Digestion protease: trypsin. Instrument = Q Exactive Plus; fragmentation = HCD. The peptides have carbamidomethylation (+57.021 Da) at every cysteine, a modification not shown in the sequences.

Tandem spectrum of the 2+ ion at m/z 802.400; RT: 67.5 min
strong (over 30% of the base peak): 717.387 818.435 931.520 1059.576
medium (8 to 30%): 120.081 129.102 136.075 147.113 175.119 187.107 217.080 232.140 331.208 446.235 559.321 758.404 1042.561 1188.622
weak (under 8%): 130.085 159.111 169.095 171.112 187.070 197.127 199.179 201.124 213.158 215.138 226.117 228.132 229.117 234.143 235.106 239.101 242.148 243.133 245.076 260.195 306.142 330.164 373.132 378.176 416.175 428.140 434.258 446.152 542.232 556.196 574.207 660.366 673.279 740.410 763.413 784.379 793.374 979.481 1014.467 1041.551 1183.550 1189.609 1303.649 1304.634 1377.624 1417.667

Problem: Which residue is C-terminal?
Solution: R, arginine.

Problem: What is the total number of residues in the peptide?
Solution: 16 residues.

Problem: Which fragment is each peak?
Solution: y1 (175.119), y2 (232.140), y3 (331.208), y4 (446.235), y5 (559.321), y6 (660.366), y7 (717.387), y8 (818.435), y9 (931.520), y10 (1059.576), y11 (1188.622), y12 (1303.649), b2 (187.107), b5 (416.175), b7 (673.279), b2-H2O (169.095), b3-H2O (226.117), a2 (159.111), internal IT-H2O (197.127), internal LD-CO (201.124), internal IT (215.138), internal N(+0.98)E-CO (217.080), internal LD (229.117), internal QI (242.148), internal N(+0.98)E (245.076), internal TLD (330.164), internal N(+0.98)EQ (373.132)

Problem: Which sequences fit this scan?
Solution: VSGGN(+0.98)EQITGTLDVGR
Match confidence: 0.99
Alternative assignments: none found

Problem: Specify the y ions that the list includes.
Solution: y1, y2, y3, y4, y5, y6, y7, y8, y9, y10, y11 and y12.

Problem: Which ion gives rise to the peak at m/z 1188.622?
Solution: That peak, m/z 1188.622, is y11: the last 11 residues (EQITGTLDVGR), charge 1+.

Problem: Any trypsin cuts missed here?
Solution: No site was missed.